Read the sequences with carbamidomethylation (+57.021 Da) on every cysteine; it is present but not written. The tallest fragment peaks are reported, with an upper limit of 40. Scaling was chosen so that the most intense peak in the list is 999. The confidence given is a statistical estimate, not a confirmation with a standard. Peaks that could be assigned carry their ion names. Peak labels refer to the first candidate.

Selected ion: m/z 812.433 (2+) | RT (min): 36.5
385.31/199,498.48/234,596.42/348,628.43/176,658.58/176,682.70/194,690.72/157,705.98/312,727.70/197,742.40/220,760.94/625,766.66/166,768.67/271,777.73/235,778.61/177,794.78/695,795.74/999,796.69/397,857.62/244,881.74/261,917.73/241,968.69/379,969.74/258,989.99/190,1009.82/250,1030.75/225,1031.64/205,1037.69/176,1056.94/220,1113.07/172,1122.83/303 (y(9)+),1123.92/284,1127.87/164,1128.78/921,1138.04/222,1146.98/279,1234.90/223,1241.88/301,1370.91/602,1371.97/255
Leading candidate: ITSSILNEYQTNIK [60%]

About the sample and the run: The study's record names Mycoplasmoides genitalium G37 and Mycoplasma mycoides subsp. capri str. GM12. Stationary-phase cells grown in SP4 with maltose, PBS-washed, osmotically lysed, membranes pelleted at 36,000 x g; Rapigest, reduction/alkylation, trypsin/Lys-C digest, C18 cleanup; nanoLC C18 on Orbitrap Velos Pro, top-18 CID DDA. Sample details: strain: JCVI-Syn3A; material: membrane-enriched cell fraction; genotype: synthetic minimal genome; medium: SP4 medium with 3 mg/mL maltose; time: stationary phase; extract: trypsin/Lys-C digest, C18 cleanup. Proteins were proteolysed with trypsin. Which instrument? LTQ Orbitrap Velos Pro. Low-resolution MS/MS; allow 0.5 m/z on fragment masses.